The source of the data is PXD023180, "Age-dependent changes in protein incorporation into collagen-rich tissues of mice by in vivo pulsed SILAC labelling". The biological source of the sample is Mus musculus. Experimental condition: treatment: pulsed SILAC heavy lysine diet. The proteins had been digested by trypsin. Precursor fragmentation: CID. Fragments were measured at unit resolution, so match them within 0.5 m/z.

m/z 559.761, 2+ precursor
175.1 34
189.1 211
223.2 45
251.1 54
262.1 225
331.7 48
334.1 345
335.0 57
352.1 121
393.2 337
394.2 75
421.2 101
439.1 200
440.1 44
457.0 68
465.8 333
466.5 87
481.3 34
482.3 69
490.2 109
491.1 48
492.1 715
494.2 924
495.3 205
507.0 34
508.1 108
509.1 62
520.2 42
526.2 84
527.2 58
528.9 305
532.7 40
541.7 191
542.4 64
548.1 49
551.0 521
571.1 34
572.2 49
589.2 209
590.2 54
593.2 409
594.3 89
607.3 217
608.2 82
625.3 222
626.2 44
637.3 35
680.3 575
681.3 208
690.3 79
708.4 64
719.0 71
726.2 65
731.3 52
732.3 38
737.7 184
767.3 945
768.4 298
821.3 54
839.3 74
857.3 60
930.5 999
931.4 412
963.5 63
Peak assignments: 930.5: y8; 767.3: y7; 494.2: y4; 680.3: y6; 551.0: parent-H2O^2; 931.4: y8 isotope; 593.2: y5; 334.1: b3-H2O; 393.2: y3; 465.8: y8^2; 768.4: y7 isotope; 262.1: y2; 625.3: b6; 607.3: b6-H2O; 189.1: b2; 681.3: y6 isotope; 495.3: y4 isotope; 439.1: b4; 352.1: b3; 508.1: b5-H2O; 421.2: b4-H2O; 594.3: y5 isotope; 526.2: b5; 608.2: b6-H2O isotope; 394.2: y3 isotope; 839.3: b8-H2O; 726.2: b7; 708.4: b7-H2O; 857.3: b8; 626.2: b6 isotope; 440.1: b4 isotope; 175.1: y1
Best candidate: TSYSSVTMSR
Reliability: 99%
PTMs: none; Calculated mass: 1117.5074 Da; Backbone bonds with an ion: 8 of 9; Precursor neutral mass: 1117.507 Da; Order not shown by the fragments: T1-S2